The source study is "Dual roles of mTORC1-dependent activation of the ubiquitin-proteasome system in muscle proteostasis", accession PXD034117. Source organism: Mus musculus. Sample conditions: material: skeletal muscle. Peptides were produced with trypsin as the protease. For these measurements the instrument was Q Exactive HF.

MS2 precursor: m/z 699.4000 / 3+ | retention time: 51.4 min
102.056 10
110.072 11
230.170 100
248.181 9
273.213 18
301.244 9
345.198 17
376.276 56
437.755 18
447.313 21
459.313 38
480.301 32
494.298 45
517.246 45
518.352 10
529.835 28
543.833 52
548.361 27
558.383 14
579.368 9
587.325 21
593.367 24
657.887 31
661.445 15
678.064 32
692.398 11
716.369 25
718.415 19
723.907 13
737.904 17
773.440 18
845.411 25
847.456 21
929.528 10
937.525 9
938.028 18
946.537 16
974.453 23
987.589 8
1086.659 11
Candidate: (+229.16)-DGDK(+229.16)LVVEC(+57.02)VM(+15.99)K(+229.16)
Estimated probability: 99%
Modifications: a TMT 6/10/11-plex tag on the N-terminus, a TMT 6/10/11-plex tag on K4, carbamidomethylation on C9, oxidation on M11 and a TMT 6/10/11-plex tag on K12
Formula: C82[13C]12H161N18[15N]3O27S2
Monoisotopic mass: 2095.1626 Da
Mass error: +7.4 ppm
Explained intensity: 60%
Bond coverage: 9 of 11
From protein: Fatty acid-binding protein, adipocyte (Fabp4, P04117)
Location: 110-121
Observed mass: 2095.178 Da
Residues whose order the peaks leave open: G2-D3, V10-M11
Peak identities: imm. E = 102.056, cleaved tag = 230.170, b1 = 345.198, y1 = 376.276, b4(2+) = 437.755, y2-CH4SO = 459.313, b5(2+) = 494.298, b3 = 517.246, b6(2+) = 543.833, y3-CH4SO = 558.383, b7(2+) = 593.367, b8(2+) = 657.887, precursor-CH4SO(3+) = 678.064, y4-CH4SO = 718.415, b9(2+) = 737.904, y5-CH4SO = 847.456, b5 = 987.589, b6 = 1086.659
Another precursor seems to contribute: (+229.16)-LEDEEEM(+15.99)NAELTAK(+229.16) (3+), giving y2 = 447.313, y3 = 548.361, b3 = 587.325, y4 = 661.445, b4 = 716.369, b5 = 845.411, b6 = 974.453